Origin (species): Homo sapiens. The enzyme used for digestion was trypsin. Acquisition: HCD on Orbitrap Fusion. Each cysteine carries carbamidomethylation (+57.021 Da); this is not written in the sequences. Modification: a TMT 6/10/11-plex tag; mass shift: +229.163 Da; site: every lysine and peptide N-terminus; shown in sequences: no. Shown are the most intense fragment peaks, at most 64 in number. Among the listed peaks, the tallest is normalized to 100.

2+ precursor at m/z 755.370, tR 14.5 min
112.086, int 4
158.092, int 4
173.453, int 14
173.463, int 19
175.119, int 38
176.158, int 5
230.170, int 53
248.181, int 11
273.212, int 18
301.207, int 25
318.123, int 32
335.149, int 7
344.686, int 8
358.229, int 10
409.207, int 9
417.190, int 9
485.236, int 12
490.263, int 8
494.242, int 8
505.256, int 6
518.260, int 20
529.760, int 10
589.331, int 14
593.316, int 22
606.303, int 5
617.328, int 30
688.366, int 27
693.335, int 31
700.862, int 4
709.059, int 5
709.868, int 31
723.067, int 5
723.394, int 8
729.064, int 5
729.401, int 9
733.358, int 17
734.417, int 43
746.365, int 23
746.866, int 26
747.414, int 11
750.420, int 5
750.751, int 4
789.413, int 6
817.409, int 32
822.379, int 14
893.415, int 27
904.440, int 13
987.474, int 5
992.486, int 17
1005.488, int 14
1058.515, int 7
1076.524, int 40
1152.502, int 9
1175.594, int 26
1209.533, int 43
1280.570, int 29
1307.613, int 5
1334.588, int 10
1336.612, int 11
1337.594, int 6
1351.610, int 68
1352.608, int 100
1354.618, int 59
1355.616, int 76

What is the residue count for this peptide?
12 residues in total.

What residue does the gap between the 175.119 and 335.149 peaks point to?
Observed difference: 160.030. Matching residue: cysteine (C) with carbamidomethylation. Residue mass: 160.031.

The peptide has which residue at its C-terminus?
R, that is, arginine.

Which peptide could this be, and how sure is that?
1) AGCVAESTAVCR [0.99]

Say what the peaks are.
230.170 (whole tag) | 1209.533 (y11) | 1076.524 (b9) | 175.119 (y1) | 817.409 (b6) | 318.123 (y2-NH3) | 693.335 (y6) | 617.328 (b4) | 688.366 (b5) | 893.415 (y8) | 1175.594 (b10) | 746.866 (p-H2O^2+i) | 301.207 (b1) | 746.365 (p-H2O^2) | 518.260 (b3) | 273.212 (a1) | 992.486 (y9) | 589.331 (a4) | 1005.488 (b8) | 822.379 (y7) | 904.440 (b7) | 358.229 (b2) | 417.190 (y3-NH3) | 490.263 (a3) | 1058.515 (b9-H2O) | 335.149 (y2) | 505.256 (y4) | 789.413 (a6) | 987.474 (b8-H2O) | 606.303 (y5) | 112.086 (imm R-NH3) | 158.092 (y1-NH3)

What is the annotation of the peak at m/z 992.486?
The identity of the m/z 992.486 peak is y9: the last 9 residues (VAESTAVCR), charge 1+.